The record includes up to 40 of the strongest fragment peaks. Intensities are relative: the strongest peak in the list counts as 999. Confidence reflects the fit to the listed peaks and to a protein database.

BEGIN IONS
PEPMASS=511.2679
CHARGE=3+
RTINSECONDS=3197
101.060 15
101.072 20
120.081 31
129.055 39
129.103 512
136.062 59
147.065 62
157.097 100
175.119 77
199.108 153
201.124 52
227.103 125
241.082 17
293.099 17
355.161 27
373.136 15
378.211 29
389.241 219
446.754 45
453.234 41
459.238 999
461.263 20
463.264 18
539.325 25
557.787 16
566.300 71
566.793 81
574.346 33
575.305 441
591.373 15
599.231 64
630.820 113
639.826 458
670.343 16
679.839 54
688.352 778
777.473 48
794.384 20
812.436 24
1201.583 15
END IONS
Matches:
* GVPEQEDSVLFRR (0.99)
Chemical formula: C66H106N20O22
Calculated monoisotopic mass: 1530.7791 Da
Explained intensity: 91%
Protein: Survival motor neuron protein (SMN1, Q16637)
Taxon: Homo sapiens
Annotation: 459.238 [y11^3] | 688.352 [y11^2] | 129.103 [a2] | 639.826 [y10^2] | 575.305 [y9^2] | 389.241 [y6^2] | 199.108 [internal-PE-CO] | 227.103 [internal-PE] | 630.820 [y10-H2O^2] | 157.097 [b2] | 566.793 [y9-NH3^2] | 175.119 [y1] | 566.300 [y9-H2O^2] | 599.231 [internal-PEQED] | 679.839 [y11-NH3^2] | 777.473 [y6] | 446.754 [y7^2] | 574.346 [y4-NH3] | 120.081 [imm. F] | 355.161 [internal-PEQ] | 101.072 [imm. Q] | 461.263 [y3-NH3] | 1201.583 [b11] | 591.373 [y4] | 373.136 [internal-QED]

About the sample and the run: Derived from Homo sapiens. Recorded for this sample: strain: SH-SY5Y; material: cells; genotype: tetracycline-inducible TrkA expression, induced; treatment: NGF with and without cycloheximide, unstimulated control (SILAC mix); method: Q Exactive, triple SILAC labelling; extract: phosphopeptides, SCX fractionation and TiO2 enrichment; silac time points: 0 min, 120 min, 120 min with cycloheximide; fraction: SCX S01. Spectra were acquired by HCD fragmentation.